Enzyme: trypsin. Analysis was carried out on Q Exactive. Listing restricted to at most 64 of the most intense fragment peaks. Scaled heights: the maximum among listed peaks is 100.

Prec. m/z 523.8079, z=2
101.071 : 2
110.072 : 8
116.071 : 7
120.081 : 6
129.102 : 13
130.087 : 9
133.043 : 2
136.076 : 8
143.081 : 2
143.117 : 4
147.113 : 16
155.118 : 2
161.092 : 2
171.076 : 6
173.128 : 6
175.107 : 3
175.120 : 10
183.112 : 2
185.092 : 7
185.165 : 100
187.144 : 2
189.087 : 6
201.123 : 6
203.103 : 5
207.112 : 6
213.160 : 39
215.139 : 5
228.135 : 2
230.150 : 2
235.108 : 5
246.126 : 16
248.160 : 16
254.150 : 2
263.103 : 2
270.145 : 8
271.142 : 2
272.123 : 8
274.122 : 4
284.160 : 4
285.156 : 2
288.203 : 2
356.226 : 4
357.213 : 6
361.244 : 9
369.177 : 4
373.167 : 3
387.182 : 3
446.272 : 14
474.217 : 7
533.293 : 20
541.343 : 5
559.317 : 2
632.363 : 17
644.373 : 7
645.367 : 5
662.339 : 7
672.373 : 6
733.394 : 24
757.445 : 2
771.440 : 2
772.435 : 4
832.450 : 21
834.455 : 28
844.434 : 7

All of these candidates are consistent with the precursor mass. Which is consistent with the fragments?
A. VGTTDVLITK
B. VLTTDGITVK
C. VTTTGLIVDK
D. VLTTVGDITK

Which one? D, VLTTVGDITK.

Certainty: almost certain, 99%
Fragment matches: 129.102 = y1-H2O+, 130.087 = y1-NH3+, 147.113 = y1+, 173.128 = internal-TV-CO, 175.107 = internal-TT-CO, 183.112 = internal-TV-H2O, 185.092 = internal-TT-H2O, 185.165 = a2+, 187.144 = internal-LT-CO, 201.123 = internal-TV, 203.103 = internal-TT, 213.160 = b2+, 215.139 = internal-LT, 230.150 = y2-H2O+, 248.160 = y2+, 272.123 = internal-VGD, 361.244 = y3+, 533.293 = y5+, 632.363 = y6+, 834.455 = y8+